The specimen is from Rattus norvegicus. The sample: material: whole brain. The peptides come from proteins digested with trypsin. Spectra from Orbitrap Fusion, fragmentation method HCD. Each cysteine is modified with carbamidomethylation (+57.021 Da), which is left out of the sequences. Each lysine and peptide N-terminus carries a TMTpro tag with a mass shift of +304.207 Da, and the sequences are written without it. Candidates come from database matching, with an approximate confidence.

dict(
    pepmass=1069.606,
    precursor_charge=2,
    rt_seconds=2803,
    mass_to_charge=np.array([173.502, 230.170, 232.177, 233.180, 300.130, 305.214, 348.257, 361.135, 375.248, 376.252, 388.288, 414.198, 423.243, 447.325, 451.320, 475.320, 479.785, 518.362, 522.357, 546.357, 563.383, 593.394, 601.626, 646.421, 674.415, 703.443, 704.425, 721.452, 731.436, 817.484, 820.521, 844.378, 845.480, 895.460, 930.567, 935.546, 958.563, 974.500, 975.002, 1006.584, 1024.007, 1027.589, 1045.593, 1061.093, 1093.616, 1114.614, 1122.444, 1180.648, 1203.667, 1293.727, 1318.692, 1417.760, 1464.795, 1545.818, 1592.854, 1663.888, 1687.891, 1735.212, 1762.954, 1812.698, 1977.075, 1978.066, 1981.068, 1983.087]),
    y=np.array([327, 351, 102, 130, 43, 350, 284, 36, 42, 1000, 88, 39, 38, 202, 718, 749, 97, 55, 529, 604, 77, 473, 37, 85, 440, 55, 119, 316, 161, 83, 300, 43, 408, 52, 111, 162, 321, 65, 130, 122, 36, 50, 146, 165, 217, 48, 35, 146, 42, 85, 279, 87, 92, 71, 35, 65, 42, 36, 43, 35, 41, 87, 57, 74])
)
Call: AVAQGNLSSADVQAAK (very strong)
Modifications: only the fixed ones
Source protein: Cytochrome b-c1 complex subunit 2, mitochondrial (Uqcrc2, P32551)
Order not shown by the fragments: none
Annotation: 300.130 = int. QGN | 305.214 = intact tag | 348.257 = a1+ | 361.135 = int. SSAD | 376.252 = b1+ | 414.198 = int. ADVQ | 447.325 = a2+ | 451.320 = y1+ | 475.320 = b2+ | 518.362 = a3+ | 522.357 = y2+ | 546.357 = b3+ | 593.394 = y3+ | 646.421 = a4+ | 674.415 = b4+ | 703.443 = y4-H2O+ | 704.425 = y4-NH3+ | 721.452 = y4+ | 731.436 = b5+ | 817.484 = a6+ | 820.521 = y5+ | 845.480 = b6+ | 930.567 = a7+ | 935.546 = y6+ | 958.563 = b7+ | 1006.584 = y7+ | 1027.589 = b8-H2O+ | 1045.593 = b8+ | 1061.093 = prec-NH3++ | 1093.616 = y8+ | 1114.614 = b9-H2O+ | 1180.648 = y9+ | 1203.667 = b10+ | 1293.727 = y10+ | 1318.692 = b11+ | 1417.760 = b12+ | 1464.795 = y12+ | 1545.818 = b13+ | 1592.854 = y13+ | 1663.888 = y14+ | 1687.891 = b15+ | 1762.954 = y15+